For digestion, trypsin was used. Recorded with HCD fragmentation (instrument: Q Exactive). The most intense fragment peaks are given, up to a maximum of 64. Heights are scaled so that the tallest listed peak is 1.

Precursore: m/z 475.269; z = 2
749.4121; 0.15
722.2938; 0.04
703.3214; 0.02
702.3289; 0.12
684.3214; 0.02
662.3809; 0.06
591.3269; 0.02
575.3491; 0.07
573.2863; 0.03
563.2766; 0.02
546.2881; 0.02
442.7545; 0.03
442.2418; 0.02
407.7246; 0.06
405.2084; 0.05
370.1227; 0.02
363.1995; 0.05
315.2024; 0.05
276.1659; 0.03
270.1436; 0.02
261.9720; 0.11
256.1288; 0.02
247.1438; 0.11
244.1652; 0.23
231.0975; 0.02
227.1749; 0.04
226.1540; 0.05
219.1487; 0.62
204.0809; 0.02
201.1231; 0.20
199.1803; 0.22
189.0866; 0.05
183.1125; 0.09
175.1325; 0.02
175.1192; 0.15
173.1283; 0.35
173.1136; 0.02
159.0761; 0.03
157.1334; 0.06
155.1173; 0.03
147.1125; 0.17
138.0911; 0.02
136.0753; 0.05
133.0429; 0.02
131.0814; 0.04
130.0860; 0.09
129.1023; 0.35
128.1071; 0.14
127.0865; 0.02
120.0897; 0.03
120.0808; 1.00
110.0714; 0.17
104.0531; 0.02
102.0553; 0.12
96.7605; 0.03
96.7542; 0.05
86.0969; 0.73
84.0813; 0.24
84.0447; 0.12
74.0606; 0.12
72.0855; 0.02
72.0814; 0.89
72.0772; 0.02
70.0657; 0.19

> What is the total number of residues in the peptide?
9 residues long.

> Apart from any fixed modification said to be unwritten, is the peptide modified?
No, none.

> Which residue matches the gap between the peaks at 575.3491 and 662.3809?
The gap equals 87.0318 and corresponds to serine (S), which has a residue mass of 87.0320.

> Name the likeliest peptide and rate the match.
VTSSVISTR
Confidence: 0.99

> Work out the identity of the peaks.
{"V immonium": 72.0814, "T immonium": 74.0606, "L/I immonium": 86.0969, "a2": 173.1283, "y1": 175.1192, "b2-H2O": 183.1125, "b2": 201.1231, "b3-H2O": 270.1436, "y2": 276.1659, "y3": 363.1995, "y5": 575.3491, "y6": 662.3809, "y7": 749.4121}

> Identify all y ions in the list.
y1, y2, y3, y5, y6 and y7.

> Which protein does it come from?
AAA+ ATPase domain-containing protein (TRIADDRAFT_18356, B3RI91, Trichoplax adhaerens), residues 3086 to 3094.